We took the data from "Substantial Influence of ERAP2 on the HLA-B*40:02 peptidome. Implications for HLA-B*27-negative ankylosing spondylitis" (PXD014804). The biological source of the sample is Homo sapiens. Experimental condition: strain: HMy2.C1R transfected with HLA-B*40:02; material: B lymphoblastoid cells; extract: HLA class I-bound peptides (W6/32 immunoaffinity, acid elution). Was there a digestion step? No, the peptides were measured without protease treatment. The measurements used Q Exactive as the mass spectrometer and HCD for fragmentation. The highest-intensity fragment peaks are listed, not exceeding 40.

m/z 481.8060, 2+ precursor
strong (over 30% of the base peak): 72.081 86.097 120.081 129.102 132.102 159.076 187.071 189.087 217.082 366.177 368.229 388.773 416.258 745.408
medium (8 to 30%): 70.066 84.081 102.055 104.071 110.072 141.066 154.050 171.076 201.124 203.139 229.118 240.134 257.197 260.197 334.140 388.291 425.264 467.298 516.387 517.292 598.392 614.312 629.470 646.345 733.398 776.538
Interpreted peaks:
m/z 132.102: y1 +L
m/z 260.197: y2 +K
m/z 388.291: y3 +K
m/z 516.387: y4 +K
m/z 629.470: y5 +L
m/z 776.538: y6 +F
m/z 388.773: y6²⁺
m/z 187.071: b2 +GE
m/z 334.140: b3 +F
m/z 416.258: b7²⁺
m/z 159.076: a2
m/z 84.081: Imm-K-NH3
m/z 86.097: Imm-L/I
m/z 102.055: Imm-E
m/z 120.081: Imm-F
Best hit: GEFLKKKL
Match confidence: confident, 99%
Modifications: none | Calculated monoisotopic mass: 961.5961 Da | Matched intensity: 40% | Bond coverage: 6 of 7 | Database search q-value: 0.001 | Organism: Homo sapiens | Precursor neutral mass: 961.597 Da | Stretches of unproven order: G1-E2